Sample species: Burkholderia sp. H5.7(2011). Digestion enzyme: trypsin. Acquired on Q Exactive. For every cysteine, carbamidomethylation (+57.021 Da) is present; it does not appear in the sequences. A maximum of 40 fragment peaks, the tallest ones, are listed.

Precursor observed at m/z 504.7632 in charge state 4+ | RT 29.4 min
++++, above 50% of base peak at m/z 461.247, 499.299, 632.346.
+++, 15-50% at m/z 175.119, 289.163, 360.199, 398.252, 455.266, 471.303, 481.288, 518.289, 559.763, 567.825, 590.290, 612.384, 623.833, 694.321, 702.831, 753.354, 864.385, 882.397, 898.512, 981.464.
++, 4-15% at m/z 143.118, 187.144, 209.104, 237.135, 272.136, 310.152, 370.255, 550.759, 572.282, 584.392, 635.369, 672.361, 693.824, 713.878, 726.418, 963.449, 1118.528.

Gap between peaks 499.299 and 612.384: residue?
Observed 113.085, residue mass 113.084, matched to leucine or isoleucine (L/I).

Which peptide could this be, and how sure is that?
1. ARGITINTAHVEYETANR, probability 0.99

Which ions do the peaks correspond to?
- b(5), 499.30
- y(4), 461.25
- b(12)++, 632.35
- b(5)-H2O, 481.29
- b(10)++, 518.29
- y(3), 360.20
- y(7), 882.40
- y(8), 981.46
- y(1), 175.12
- b(9), 898.51
- y(12)++, 702.83
- y(7)-H2O, 864.39
- y(6), 753.35
- b(4), 398.25
- y(2), 289.16
- b(6), 612.38
- a(5), 471.30
- y(9)++, 559.76
- b(11)++, 567.83
- y(5), 590.29
- y(12)-NH3++, 694.32
- b(12)-NH3++, 623.83
- y(9), 1118.53
- a(4), 370.26
- y(9)-H2O++, 550.76
- y(8)-H2O, 963.45
- y(2)-NH3, 272.14
- b(13)++, 713.88
- a(6), 584.39
- int HV, 237.14
- y(5)-H2O, 572.28
- y(12)-H2O++, 693.82
- int TAH, 310.15
- int AH, 209.10

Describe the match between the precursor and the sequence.
The calculated m/z equals 504.7619; accordingly, the error equals +2.6 ppm.